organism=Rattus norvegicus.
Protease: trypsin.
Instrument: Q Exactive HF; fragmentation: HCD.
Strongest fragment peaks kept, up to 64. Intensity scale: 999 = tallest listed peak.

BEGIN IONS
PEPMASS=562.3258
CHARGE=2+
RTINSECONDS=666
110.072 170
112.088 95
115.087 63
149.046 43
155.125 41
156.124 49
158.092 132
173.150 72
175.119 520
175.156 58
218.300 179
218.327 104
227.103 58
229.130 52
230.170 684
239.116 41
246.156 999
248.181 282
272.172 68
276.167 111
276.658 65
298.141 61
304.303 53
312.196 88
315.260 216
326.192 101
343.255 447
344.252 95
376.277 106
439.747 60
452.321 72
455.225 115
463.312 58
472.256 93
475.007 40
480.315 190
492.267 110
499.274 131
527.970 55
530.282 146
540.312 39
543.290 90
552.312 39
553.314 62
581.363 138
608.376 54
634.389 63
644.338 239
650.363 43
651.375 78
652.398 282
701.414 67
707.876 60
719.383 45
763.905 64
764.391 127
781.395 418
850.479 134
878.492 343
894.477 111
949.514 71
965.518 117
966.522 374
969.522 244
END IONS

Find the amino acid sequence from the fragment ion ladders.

The precursor ion at m/z 562.3258 carries charge 2+, so its neutral mass is 1122.637 Da.

Stepping through the y ions from the C-terminus, beginning from water plus a proton (19.018):
y1 175.119: +156.101 = R
y2 246.156: +71.037 = A
y4 472.256: +226.100 = a gap (could be E + P, in either order)
y5 543.290: +71.034 = A
y6 644.338: +101.048 = T
y7 781.395: +137.057 = H
Intact peptide (MH+) less the final y ion: 342.25 = L/I with the terminal +229.16

From a start of one proton (1.007), the b ions read from the N-terminal end:
b1 343.255: +342.248 = L/I with the terminal +229.16
b2 480.315: +137.060 = H
b3 581.363: +101.048 = T
b4 652.398: +71.035 = A
b6 878.492: +226.094 = a gap (could be E + P, in either order)
Subtracting water and the last b ion from MH+: 227.14 = a gap (could be A + R, or L/I + N, or Q + V, in either order)

Reading, N- to C-terminus: [+229.1629]-LHTA[226.094 Da]AR (unresolved stretches are given as masses). Each L may be isoleucine.

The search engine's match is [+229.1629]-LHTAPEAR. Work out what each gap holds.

The gap of 226.094 is PE, calculated 226.095.
The whole peptide comes to 1122.635 Da, against 1122.637 measured.

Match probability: 99%
Ion assignments:
y(2) 246.156
tag ion 230.170
y(1) 175.119
b(1) 343.255
y(7) 781.395
b(6) 878.492
b(4) 652.398
y(6) 644.338
a(1) 315.260
b(2) 480.315
H immonium 110.072
b(3) 581.363
y(1)-NH3 158.092
y(4)-NH3 455.225
R-NH3 immonium 112.088
y(4) 472.256
y(5) 543.290
a(2) 452.321
b(4)-H2O 634.389
precursor-H2O++ 553.314
internal APE 298.141
b(6)++ 439.747
internal PE 227.103
y(2)-NH3 229.130
internal HT 239.116